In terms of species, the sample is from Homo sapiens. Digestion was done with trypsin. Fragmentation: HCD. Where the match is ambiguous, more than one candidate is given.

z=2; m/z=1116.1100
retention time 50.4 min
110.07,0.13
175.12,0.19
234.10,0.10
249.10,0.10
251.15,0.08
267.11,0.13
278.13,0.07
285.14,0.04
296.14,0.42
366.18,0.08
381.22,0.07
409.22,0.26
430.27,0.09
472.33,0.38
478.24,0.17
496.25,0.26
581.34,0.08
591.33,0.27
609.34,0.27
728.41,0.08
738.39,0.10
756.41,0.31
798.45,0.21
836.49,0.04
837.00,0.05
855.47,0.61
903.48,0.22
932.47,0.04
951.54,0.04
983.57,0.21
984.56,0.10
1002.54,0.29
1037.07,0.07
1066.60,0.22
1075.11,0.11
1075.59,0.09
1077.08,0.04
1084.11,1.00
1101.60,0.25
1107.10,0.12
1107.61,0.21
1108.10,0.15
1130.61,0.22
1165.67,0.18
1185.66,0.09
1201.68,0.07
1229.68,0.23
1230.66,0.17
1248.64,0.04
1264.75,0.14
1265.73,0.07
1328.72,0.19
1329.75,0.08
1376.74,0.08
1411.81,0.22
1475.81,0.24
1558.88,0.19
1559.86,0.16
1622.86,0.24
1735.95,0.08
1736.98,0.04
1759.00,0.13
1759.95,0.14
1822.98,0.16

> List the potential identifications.
GTHLSLFFVVM[Oxidation]KGPNDALLR (prob. 99%)

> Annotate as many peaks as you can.
175.12 = y1, 472.33 = y4, 798.45 = y7, 855.47 = y8, 983.57 = y9, 1130.61 = y10, 1229.68 = y11, 1475.81 = y13, 1622.86 = y14, 1735.95 = y15, 1822.98 = y16, 1037.07 = y18^2, 296.14 = b3, 409.22 = b4, 496.25 = b5, 609.34 = b6, 756.41 = b7, 903.48 = b8, 1002.54 = b9, 1101.60 = b10, 1248.64 = b11, 1376.74 = b12, 1066.60 = y10-CH4SO, 1165.67 = y11-CH4SO, 1411.81 = y13-CH4SO, 1558.88 = y14-CH4SO, 1759.00 = y16-CH4SO, 278.13 = b3-H2O, 478.24 = b5-H2O, 591.33 = b6-H2O, 381.22 = a4, 581.34 = a6, 728.41 = a7, 1084.11 = parent-CH4SO^2, 1107.10 = parent-H2O^2, 251.15 = int(HL), 110.07 = imm. H

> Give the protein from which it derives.
TNF receptor-associated factor 2 (TRAF2, Q12933), residues 404 to 423.